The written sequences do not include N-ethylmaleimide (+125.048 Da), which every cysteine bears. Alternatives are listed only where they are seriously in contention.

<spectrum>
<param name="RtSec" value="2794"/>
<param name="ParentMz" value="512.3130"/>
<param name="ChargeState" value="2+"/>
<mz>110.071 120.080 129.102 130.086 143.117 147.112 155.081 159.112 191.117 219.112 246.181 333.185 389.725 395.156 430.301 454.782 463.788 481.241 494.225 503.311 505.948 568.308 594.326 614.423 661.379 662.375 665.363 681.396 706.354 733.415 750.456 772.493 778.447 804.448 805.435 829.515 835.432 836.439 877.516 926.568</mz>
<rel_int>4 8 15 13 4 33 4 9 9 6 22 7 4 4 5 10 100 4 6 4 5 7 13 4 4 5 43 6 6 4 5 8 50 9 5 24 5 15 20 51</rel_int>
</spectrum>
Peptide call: PPGSAAIAIVK
Estimated probability: 99%
Could also be: none close
Modifications: none; Elemental formula: C47H82N12O13; Mass error: -1.0 ppm; Intensity explained: 76%; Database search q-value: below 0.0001; Observed mass: 1022.611 Da; Stretches of unproven order: S4-A5
Ion assignments: y1-H2O = 129.102 | y1-NH3 = 130.086 | y1 = 147.112 | internal-PG = 155.081 | y2 = 246.181 | y4 = 430.301 | y10-H2O++ = 454.782 | y10++ = 463.788 | b6 = 481.241 | prec-H2O++ = 503.311 | b7 = 594.326 | y6 = 614.423 | b8 = 665.363 | a9 = 750.456 | y8 = 772.493 | b9 = 778.447 | y9 = 829.515 | b10 = 877.516 | y10 = 926.568

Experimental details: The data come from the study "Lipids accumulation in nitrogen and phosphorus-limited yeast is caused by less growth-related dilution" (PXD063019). Species in the dataset: Yarrowia lipolytica and Rhodotorula toruloides. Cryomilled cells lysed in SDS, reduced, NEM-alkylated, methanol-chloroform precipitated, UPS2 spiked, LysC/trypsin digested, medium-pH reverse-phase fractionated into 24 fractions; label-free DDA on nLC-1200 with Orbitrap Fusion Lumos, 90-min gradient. Recorded for this sample: strain: IFO0880; material: cells; method: label-free data-dependent acquisition, Orbitrap Fusion Lumos. The protease used was trypsin. Precursor fragmentation: HCD.